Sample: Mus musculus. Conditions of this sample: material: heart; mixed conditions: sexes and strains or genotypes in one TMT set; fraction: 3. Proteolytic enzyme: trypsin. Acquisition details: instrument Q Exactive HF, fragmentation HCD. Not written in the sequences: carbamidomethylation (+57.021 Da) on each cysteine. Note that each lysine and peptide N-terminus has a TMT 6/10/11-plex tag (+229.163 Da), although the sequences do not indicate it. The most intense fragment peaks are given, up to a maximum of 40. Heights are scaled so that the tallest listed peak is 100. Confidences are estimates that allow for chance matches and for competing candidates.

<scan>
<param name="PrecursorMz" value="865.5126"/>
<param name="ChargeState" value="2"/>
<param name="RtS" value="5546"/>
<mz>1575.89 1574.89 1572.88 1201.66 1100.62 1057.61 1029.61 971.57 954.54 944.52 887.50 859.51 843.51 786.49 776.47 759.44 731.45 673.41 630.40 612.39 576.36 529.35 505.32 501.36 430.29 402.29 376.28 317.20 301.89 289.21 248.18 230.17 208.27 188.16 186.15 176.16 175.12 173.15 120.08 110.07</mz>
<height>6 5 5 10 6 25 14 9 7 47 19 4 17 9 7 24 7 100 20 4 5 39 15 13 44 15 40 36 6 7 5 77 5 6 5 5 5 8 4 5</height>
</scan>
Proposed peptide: SLVTEQGLPAEK
Confidence in the match: 99%
Modified residues: only the fixed ones
Elemental formula: C71[13C]8H134N16[15N]2O24
Precursor mass error: +4.6 ppm
Bonds covered: 11 of 11
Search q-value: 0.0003
Organism: Mus musculus
Measured neutral mass: 1729.011 Da
Marked peaks: 376.28 [y1]; 505.32 [y2]; 576.36 [y3]; 673.41 [y4]; 786.49 [y5]; 843.51 [y6]; 971.57 [y7]; 1100.62 [y8]; 1201.66 [y9]; 317.20 [b1]; 430.29 [b2]; 529.35 [b3]; 630.40 [b4]; 759.44 [b5]; 887.50 [b6]; 944.52 [b7]; 1057.61 [b8]; 954.54 [y7-NH3]; 612.39 [b4-H2O]; 289.21 [a1]; 402.29 [a2]; 501.36 [a3]; 731.45 [a5]; 859.51 [a6]; 1029.61 [a8]; 230.17 [cleaved tag]